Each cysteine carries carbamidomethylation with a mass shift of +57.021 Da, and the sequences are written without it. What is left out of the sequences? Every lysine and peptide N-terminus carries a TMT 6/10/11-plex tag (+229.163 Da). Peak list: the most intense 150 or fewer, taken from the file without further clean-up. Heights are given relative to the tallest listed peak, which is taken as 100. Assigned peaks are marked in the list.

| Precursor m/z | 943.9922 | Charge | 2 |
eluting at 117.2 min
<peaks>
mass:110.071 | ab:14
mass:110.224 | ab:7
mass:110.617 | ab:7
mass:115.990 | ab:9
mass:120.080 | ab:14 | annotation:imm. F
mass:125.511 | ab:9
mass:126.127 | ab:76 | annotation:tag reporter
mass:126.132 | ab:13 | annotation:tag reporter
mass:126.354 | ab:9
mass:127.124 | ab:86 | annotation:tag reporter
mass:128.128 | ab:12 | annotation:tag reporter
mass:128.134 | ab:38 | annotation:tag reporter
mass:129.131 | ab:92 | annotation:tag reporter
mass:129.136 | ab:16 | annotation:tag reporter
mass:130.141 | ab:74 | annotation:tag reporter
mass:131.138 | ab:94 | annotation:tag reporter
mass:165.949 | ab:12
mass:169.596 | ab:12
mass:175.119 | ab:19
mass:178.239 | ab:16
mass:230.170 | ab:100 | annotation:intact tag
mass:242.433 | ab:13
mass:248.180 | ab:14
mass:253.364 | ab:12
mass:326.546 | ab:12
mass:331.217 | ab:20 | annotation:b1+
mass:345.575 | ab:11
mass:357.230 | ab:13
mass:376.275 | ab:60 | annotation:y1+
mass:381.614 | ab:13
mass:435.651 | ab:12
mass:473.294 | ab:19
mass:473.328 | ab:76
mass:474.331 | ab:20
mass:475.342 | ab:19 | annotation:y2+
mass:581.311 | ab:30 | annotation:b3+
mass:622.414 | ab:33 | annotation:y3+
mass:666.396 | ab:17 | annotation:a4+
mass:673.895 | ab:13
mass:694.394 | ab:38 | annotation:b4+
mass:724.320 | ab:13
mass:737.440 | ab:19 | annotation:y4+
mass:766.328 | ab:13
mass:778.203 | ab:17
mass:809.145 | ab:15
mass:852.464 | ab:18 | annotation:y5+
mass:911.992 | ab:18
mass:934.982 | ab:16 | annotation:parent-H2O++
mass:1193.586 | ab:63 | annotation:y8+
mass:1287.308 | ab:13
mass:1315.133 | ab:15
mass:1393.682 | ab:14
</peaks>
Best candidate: TYSLPEDDDFVK [0.99]
Bonds covered: 8 of 11
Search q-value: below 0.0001
Protein: Coiled-coil domain-containing protein 93 (CCDC93, A0ABI7WLX0)
Protein positions: 149-160
Neutral mass: 1885.970 Da
Order not fixed by the main ion series: Y2-S3, P5-D7

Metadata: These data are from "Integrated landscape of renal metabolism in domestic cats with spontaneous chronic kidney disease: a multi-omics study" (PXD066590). Derived from Felis catus. Conditions of this sample: material: kidney cortex. The protein sample was treated with trypsin for digestion. The spectra were recorded on Orbitrap Fusion Lumos.